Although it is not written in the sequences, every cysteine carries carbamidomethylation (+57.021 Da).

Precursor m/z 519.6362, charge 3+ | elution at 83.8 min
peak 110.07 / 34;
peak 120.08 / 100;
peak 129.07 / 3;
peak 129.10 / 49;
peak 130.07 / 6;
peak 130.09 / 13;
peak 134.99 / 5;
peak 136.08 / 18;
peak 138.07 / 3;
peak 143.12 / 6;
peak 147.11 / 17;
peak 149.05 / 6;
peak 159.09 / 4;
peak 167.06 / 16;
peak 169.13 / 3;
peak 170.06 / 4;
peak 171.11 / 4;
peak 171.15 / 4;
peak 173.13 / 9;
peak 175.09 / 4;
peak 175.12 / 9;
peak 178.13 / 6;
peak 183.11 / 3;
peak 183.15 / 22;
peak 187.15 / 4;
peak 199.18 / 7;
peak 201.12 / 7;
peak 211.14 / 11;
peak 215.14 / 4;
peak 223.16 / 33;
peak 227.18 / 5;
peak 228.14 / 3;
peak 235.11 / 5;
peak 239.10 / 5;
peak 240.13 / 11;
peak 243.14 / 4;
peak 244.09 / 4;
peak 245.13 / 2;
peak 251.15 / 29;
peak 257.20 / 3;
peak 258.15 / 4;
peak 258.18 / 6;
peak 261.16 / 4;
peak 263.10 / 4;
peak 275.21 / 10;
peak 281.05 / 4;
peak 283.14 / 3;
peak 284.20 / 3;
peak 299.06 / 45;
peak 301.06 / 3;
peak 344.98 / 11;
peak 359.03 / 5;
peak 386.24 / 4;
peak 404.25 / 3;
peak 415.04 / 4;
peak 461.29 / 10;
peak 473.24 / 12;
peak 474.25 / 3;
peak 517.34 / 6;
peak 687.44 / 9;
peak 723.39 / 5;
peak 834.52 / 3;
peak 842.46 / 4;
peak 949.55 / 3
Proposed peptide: HIPLFDFGLLEKK (confidence 99%)
Molecular formula: C76H117N17O18
Theoretical neutral mass: 1555.8762 Da
Error: +6.7 ppm
Share of listed intensity explained: 67%
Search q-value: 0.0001
Residues the ladder does not order: H1-I2, P3-L4, G8-L9
Peak labels: {"y1": 147.11, "y2": 275.21, "y3": 404.25, "y4": 517.34, "y6": 687.44, "y7": 834.52, "y8": 949.55, "b2": 251.15, "b4": 461.29, "b6": 723.39, "y1-H2O": 129.10, "y1-NH3": 130.09, "y2-H2O": 257.20, "y2-NH3": 258.18, "y3-H2O": 386.24, "a2": 223.16, "int GL-CO": 143.12, "int GL": 171.11, "int IP-CO": 183.15, "int LL-CO": 199.18, "int IP": 211.14, "int LE-CO": 215.14, "int LL": 227.18, "int FD-CO": 235.11, "int EK-H2O": 240.13, "int LE": 243.14, "int EK": 258.15, "int FD": 263.10, "int GLL": 284.20, "int PLFD": 473.24, "imm H": 110.07, "imm F": 120.08}

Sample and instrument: Species listed for the study: Candidatus Kuenenia stuttgartensis and Candidatus Brocadia sapporoensis. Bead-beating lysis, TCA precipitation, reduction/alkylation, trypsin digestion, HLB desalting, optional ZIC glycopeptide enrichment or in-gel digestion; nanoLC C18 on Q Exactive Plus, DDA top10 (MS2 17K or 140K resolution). Conditions of this sample: material: enrichment culture biomass. Peptides were generated by digestion with trypsin. Peptides were fragmented with HCD.